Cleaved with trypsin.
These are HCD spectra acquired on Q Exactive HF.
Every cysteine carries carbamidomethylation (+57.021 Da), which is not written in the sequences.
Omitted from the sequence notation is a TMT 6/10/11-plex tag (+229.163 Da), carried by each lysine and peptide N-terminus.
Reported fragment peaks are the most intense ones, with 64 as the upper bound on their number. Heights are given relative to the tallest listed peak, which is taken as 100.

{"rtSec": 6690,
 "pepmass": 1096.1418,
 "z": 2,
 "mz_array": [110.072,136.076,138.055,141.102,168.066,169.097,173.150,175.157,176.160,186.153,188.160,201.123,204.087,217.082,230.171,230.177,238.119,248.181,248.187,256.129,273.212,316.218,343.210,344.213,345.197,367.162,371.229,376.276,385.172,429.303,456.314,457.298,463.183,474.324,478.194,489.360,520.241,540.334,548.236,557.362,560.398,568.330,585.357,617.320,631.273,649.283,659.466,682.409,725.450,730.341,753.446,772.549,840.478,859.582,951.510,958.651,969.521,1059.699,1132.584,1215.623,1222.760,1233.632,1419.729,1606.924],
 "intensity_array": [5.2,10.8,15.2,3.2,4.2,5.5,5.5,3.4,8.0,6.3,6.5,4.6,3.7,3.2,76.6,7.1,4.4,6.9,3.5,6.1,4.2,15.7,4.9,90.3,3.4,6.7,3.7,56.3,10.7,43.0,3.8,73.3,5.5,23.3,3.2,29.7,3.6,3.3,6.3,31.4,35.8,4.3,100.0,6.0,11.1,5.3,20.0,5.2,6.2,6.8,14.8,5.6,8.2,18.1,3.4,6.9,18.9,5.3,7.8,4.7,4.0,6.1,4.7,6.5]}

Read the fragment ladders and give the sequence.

At charge 2+, a precursor m/z of 1096.1418 gives a neutral mass of 2190.269 Da.

y series, C-terminal end first, starting from the mass of water plus a proton (19.018):
y1 376.276: +357.258 = K(+229.16)
y2 489.360: +113.084 = L/I
y3 560.398: +71.038 = A
y4 659.466: +99.068 = V
y5 772.549: +113.083 = L/I
y6 859.582: +87.033 = S
y7 958.651: +99.069 = V
y8 1059.699: +101.048 = T
y9 1222.760: +163.061 = Y
y? 1606.924: +384.164 = an unresolved gap
From the final y ion to the full peptide (MH+): 584.35 = an unresolved gap

With a proton (1.007) as the starting point, the b ladder from the N-terminus reads:
b1 344.213: +343.206 = N with the terminal +229.16
b2 457.298: +113.085 = L/I
b3 585.357: +128.059 = Q
b4 682.409: +97.052 = P
b5 753.446: +71.037 = A
b6 840.478: +87.032 = S
b7 969.521: +129.043 = E
b8 1132.584: +163.063 = Y
b9 1233.632: +101.048 = T
b? 1419.729: +186.097 = maybe W, or S + V; order not shown

It matches NLQPASEYTVSLVAIK, which is 2190.267 Da by calculation. These steps cannot tell L from I.

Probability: 0.99
Ion assignments:
immonium Y: 136.076
internal PA-CO: 141.102
internal PA: 169.097
internal TV: 201.123
internal SE: 217.082
tag ion: 230.171
internal PAS-H2O: 238.119
internal PAS: 256.129
a1: 316.218
b1: 344.213
internal SLVA: 371.229
y1: 376.276
internal PASE: 385.172
a2: 429.303
b2: 457.298
y2: 489.360
internal PASEY: 548.236
a3: 557.362
y3: 560.398
b3-NH3: 568.330
b3: 585.357
internal PASEYT: 649.283
y4: 659.466
b4: 682.409
a5: 725.450
b5: 753.446
y5: 772.549
b6: 840.478
y6: 859.582
b7-H2O: 951.510
y7: 958.651
b7: 969.521
y8: 1059.699
b8: 1132.584
b9-H2O: 1215.623
y9: 1222.760
b9: 1233.632
b11: 1419.729
y13: 1606.924